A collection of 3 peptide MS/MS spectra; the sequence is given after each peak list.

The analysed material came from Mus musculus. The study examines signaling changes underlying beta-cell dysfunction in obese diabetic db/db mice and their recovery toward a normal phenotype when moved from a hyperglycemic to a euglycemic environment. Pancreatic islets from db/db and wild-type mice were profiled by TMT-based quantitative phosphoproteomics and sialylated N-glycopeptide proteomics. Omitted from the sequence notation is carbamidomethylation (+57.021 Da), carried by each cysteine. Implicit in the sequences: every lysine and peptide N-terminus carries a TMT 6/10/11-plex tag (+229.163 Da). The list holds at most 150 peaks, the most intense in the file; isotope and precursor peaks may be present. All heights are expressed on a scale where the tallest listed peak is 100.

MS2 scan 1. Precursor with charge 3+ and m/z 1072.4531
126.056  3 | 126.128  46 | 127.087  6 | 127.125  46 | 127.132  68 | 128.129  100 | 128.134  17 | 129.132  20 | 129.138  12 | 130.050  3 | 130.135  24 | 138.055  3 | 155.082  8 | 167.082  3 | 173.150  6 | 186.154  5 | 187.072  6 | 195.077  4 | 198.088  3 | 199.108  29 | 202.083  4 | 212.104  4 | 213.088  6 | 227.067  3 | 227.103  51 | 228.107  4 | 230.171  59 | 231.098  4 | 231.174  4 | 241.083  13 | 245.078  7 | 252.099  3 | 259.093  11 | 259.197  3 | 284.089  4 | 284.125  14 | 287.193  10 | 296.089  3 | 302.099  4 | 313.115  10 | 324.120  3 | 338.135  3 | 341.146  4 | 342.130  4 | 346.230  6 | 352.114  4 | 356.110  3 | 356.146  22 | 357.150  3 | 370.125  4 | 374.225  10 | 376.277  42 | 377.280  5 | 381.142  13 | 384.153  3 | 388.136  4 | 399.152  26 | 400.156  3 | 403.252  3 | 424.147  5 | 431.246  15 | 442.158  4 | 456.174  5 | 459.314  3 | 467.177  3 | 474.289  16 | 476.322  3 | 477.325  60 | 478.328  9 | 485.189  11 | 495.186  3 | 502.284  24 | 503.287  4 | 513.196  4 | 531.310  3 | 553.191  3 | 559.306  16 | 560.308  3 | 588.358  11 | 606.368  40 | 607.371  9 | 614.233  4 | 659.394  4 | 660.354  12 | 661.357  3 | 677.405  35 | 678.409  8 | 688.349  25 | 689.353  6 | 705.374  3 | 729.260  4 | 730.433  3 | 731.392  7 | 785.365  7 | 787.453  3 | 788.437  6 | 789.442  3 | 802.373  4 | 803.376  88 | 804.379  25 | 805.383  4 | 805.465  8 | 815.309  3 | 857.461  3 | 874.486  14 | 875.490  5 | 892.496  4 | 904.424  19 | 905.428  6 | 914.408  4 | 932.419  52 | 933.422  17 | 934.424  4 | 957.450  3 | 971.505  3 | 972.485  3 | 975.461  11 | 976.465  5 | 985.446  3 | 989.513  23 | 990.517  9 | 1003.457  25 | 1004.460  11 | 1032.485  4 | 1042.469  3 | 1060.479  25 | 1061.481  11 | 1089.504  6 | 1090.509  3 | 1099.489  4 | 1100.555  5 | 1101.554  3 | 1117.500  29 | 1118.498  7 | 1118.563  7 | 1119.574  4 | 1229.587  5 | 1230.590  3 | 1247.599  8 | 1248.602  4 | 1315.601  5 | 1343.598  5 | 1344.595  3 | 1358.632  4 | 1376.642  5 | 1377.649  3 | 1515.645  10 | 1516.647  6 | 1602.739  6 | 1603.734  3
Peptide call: GSGAGEDEAGGPEGDPEEEEDS[+79.9663]QAETK
Chance of being right: 0.99
Could also be: n/a
Formula: C120[13C]8H198N31[15N]2O61P | Monoisotopic mass: 3214.3353 Da | Share of listed intensity explained: 91% | Bonds covered: 18 of 26
Peak assignments: y1 +K = 376.277, y2 +T = 477.325, y3 +E = 606.368, y4 +A = 677.405, y5 +Q = 805.465, b1 +G = 287.193, b2 +S = 374.225, b3 +G = 431.246, b4 +A = 502.284, b5 +G = 559.306, b6 +E = 688.349, b7 +D = 803.376, b8 +E = 932.419, b9 +A = 1003.457, b10 +G = 1060.479, b11 +G = 1117.500, b13 +PE = 1343.598, b15 +GD = 1515.645, y2-H2O = 459.314, y3-H2O = 588.358, y4-H2O = 659.394, y5-H2O = 787.453, y5-NH3 = 788.437, y6-H3PO4 = 874.486, y7-H3PO4 = 989.513, y8-H3PO4 = 1118.563, y9-H3PO4 = 1247.599, y10-H3PO4 = 1376.642, y12-H3PO4 = 1602.739, b7-H2O = 785.365, b8-H2O = 914.408, b9-H2O = 985.446, b10-H2O = 1042.469, b11-H2O = 1099.489, a1 = 259.197, a2 = 346.230, a3 = 403.252, a4 = 474.289, a5 = 531.310, a6 = 660.354, a8 = 904.424, a9 = 975.461, a10 = 1032.485, a11 = 1089.504, a13 = 1315.601, internal-GP-CO = 127.087, internal-GP = 155.082, internal-GE = 187.072, internal-PE-CO = 199.108, internal-GGP = 212.104, internal-DP = 213.088, internal-ED-H2O = 227.067, internal-PE = 227.103, internal-ET = 231.098, internal-EE-H2O = 241.083, internal-ED = 245.078, internal-EE = 259.093, internal-GED-H2O = 284.089, internal-GPE = 284.125, internal-GED = 302.099, internal-DPE-H2O = 324.120, internal-PEE-H2O = 338.135, internal-GGPE = 341.146, internal-DPE = 342.130, internal-PEE = 356.146, internal-EEE-H2O = 370.125, internal-EEE = 388.136, internal-PEGD = 399.152, internal-PEEE = 485.189, internal-PEEEE = 614.233, internal-PEEEED = 729.260, whole tag = 230.171, tag reporter = 126.128, tag reporter = 127.125, tag reporter = 127.132, tag reporter = 128.129, tag reporter = 128.134, tag reporter = 129.132, tag reporter = 129.138, tag reporter = 130.135, internal-PE 13C = 228.107, whole tag 13C = 231.174, internal-PEE 13C = 357.150, y1 13C = 377.280, internal-PEGD 13C = 400.156, y2 13C = 478.328, b4 13C = 503.287, b5 13C = 560.308, y3 13C = 607.371, a6 13C = 661.357, y4 13C = 678.409, b6 13C = 689.353, y5-NH3 13C = 789.442, b7 13C = 804.379, b7 13C2 = 805.383, y6-H3PO4 13C = 875.490, a8 13C = 905.428, b8 13C = 933.422, b8 13C2 = 934.424, a9 13C = 976.465, y7-H3PO4 13C = 990.517, b9 13C = 1004.460, b10 13C = 1061.481, a11 13C = 1090.509, b11 13C = 1118.498, y8-H3PO4 13C = 1119.574, y9-H3PO4 13C = 1248.602, b13 13C = 1344.595, y10-H3PO4 13C = 1377.649, b15 13C = 1516.647, y12-H3PO4 13C = 1603.734

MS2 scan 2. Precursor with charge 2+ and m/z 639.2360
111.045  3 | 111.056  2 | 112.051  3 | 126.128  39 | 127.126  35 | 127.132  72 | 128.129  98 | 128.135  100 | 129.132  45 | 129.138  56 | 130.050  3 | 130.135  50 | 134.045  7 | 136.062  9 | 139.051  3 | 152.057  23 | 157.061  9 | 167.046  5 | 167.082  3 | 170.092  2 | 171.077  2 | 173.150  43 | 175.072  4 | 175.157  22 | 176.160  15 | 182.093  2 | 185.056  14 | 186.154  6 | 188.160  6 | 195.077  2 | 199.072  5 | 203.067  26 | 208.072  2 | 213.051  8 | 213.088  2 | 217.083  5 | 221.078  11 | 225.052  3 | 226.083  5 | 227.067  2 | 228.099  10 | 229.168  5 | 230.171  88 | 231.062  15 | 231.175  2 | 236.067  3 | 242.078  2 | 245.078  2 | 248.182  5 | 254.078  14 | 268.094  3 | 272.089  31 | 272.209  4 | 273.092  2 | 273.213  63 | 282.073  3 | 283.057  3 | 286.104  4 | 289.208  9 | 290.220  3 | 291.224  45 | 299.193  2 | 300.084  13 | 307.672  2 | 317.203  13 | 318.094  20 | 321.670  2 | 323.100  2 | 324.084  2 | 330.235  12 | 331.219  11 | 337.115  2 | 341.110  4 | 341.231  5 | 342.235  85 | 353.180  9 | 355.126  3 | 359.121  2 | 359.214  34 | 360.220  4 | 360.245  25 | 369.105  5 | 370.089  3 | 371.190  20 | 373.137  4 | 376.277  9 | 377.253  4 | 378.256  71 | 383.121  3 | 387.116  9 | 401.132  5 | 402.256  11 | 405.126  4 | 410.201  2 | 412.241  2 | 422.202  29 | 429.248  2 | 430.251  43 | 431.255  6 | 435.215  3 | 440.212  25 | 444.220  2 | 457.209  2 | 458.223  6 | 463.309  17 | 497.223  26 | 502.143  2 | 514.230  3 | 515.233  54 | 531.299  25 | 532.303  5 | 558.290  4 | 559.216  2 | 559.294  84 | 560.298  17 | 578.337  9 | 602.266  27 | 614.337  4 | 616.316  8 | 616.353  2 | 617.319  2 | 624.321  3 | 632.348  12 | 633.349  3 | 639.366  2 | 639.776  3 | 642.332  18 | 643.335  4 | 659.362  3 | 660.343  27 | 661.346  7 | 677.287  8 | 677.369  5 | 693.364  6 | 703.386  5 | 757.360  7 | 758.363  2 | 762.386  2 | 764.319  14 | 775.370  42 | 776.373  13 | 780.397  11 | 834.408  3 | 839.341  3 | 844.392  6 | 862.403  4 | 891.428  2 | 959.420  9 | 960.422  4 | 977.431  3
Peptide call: EAETDSDS[+79.9663]D
Chance of being right: 0.98
Could also be: n/a
Formula: C43[13C]4H74N10[15N]O28P | Monoisotopic mass: 1276.4547 Da | Share of listed intensity explained: 50% | Bonds covered: 8 of 8
Peak assignments: y1 +D = 134.045, b1 +E = 359.214, b2 +A = 430.251, b3 +E = 559.294, b4 +T = 660.343, b5 +D = 775.370, b6 +S = 862.403, b7 +D = 977.431, y2-H3PO4 = 203.067, y3-H3PO4 = 318.094, y4-H3PO4 = 405.126, b2-H2O = 412.241, b4-H2O = 642.332, b5-H2O = 757.360, b6-H2O = 844.392, b7-H2O = 959.420, a1 = 331.219, a2 = 402.256, a3 = 531.299, a4 = 632.348, a6 = 834.408, whole tag = 230.171, tag reporter = 126.128, tag reporter = 127.126, tag reporter = 127.132, tag reporter = 128.129, tag reporter = 128.135, tag reporter = 129.132, tag reporter = 129.138, tag reporter = 130.135, whole tag 13C = 231.175, b1 13C = 360.220, b2 13C = 431.255, a3 13C = 532.303, b3 13C = 560.298, a4 13C = 633.349, b4-H2O 13C = 643.335, b4 13C = 661.346, b5-H2O 13C = 758.363, b5 13C = 776.373, b7-H2O 13C = 960.422

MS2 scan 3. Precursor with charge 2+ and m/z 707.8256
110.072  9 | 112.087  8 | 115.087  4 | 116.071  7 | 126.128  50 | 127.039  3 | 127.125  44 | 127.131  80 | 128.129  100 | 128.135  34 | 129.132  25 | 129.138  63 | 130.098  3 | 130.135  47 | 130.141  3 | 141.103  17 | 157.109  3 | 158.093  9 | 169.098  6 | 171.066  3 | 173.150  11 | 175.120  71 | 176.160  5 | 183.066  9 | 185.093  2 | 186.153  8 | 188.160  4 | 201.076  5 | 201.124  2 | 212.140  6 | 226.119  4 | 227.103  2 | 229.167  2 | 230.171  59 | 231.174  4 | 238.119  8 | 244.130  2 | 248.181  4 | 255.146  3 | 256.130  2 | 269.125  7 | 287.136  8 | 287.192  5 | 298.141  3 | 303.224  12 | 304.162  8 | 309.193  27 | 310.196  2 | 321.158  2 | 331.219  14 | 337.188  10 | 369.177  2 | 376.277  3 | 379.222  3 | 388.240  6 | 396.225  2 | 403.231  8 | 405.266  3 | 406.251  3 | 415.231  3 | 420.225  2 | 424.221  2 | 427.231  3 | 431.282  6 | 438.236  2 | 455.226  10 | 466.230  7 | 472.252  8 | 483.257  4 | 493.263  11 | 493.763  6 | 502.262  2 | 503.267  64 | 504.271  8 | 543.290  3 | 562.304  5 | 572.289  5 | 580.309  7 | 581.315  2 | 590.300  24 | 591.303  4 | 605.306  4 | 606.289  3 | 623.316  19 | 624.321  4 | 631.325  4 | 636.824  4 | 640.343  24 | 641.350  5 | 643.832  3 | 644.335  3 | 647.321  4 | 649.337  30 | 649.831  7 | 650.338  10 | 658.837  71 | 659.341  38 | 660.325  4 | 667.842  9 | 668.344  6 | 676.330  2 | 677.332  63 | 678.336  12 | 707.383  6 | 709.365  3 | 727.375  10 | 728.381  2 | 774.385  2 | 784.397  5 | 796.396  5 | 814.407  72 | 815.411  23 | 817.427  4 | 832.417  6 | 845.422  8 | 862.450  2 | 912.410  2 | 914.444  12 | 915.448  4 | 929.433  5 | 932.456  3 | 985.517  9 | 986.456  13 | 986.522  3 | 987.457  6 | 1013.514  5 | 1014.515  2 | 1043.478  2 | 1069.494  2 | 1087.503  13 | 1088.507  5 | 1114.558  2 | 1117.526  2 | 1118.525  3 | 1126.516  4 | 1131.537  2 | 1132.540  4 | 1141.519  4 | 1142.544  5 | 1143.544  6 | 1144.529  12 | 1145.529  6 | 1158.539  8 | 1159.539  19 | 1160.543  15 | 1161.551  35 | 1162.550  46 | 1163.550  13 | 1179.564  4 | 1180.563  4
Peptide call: TGN[+0.9840]SSPAS[+79.9663]VER
Chance of being right: 0.99
Could also be: n/a
Formula: C51[13C]4H93N15[15N]O25P | Monoisotopic mass: 1413.6340 Da | Share of listed intensity explained: 68% | Bonds covered: 10 of 10
Peak assignments: y1 +R = 175.120, y2 +E = 304.162, y3 +V = 403.231, b1 +T = 331.219, b2 +G = 388.240, b3 +N[+0.9840] = 503.267, b4 +S = 590.300, b5 +S = 677.332, b6 +P = 774.385, b7 +A = 845.422, y1-H2O = 157.109, y1-NH3 = 158.093, y2-NH3 = 287.136, y4-H3PO4 = 472.252, y5-H3PO4 = 543.290, y6-H3PO4 = 640.343, y7-H3PO4 = 727.375, y8-H3PO4 = 814.407, y9-H3PO4 = 929.433, y10-H3PO4 = 986.456, b4-H2O = 572.289, b8-H3PO4 = 914.444, b9-H3PO4 = 1013.514, a1 = 303.224, a4 = 562.304, a5 = 649.337, a7 = 817.427, precursor-H3PO4^2 = 658.837, internal-PA-CO = 141.103, internal-PA = 169.098, internal-SP = 185.093, internal-SPA-H2O = 238.119, internal-SPA = 256.130, immonium R-NH3 = 112.087, whole tag = 230.171, tag reporter = 126.128, tag reporter = 127.125, tag reporter = 127.131, tag reporter = 128.129, tag reporter = 128.135, tag reporter = 129.132, tag reporter = 129.138, tag reporter = 130.135, tag reporter = 130.141, whole tag 13C = 231.174, b3 13C = 504.271, b4 13C = 591.303, y6-H3PO4 13C = 641.350, a5 13C = 650.338, precursor-H3PO4^2 13C = 659.341, b5 13C = 678.336, y7-H3PO4 13C = 728.381, y8-H3PO4 13C = 815.411, b8-H3PO4 13C = 915.448, y10-H3PO4 13C = 987.457, b9-H3PO4 13C = 1014.515